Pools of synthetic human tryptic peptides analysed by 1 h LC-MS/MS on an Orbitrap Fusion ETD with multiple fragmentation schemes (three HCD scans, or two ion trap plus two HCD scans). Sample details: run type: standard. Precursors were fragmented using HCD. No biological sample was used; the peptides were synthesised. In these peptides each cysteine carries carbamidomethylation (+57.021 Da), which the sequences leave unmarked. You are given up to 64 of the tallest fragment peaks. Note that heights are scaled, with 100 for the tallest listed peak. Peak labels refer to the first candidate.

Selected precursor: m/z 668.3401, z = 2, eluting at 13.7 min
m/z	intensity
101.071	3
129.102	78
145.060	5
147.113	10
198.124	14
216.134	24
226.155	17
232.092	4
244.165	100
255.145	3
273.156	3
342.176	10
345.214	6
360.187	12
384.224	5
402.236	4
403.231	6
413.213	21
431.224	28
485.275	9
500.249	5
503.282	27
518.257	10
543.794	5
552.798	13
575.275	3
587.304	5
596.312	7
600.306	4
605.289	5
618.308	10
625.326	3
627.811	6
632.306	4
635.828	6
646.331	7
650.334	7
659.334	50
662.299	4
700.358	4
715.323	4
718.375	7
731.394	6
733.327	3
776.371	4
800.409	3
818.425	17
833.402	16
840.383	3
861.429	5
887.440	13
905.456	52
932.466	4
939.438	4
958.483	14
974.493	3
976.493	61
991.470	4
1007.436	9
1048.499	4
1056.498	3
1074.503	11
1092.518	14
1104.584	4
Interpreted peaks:
147.113: y1 +K
244.165: y2 +P
345.214: y3 +T
402.236: y4 +G
503.282: y5 +T
618.308: y6 +D
731.394: y7 +I
818.425: y8 +S
905.456: y9 +S
976.493: y10 +A
1104.584: y11 +K
552.798: y11++
596.312: y12++ +S
145.060: b2 +SG
232.092: b3 +S
360.187: b4 +K
431.224: b5 +A
518.257: b6 +S
605.289: b7 +S
718.375: b8 +I
833.402: b9 +D
991.470: b11 +TG
1092.518: b12 +T
129.102: y1-H2O
226.155: y2-H2O
384.224: y4-H2O
485.275: y5-H2O
800.409: y8-H2O
887.440: y9-H2O
958.483: y10-H2O
543.794: y11-H2O++
587.304: y12-H2O++
342.176: b4-H2O
413.213: b5-H2O
500.249: b6-H2O
700.358: b8-H2O
1074.503: b12-H2O
403.231: a5
659.334: prec-H2O++
198.124: SK-H2O internal
216.134: SK internal
255.145: GSK-H2O internal
273.156: GSK internal
Putative peptide: SGSKASSIDTGTPK, 0.99
Error: -1.6 ppm; Explained intensity: 89%; Cleavages seen: 12 of 13; Precursor neutral mass: 1334.666 Da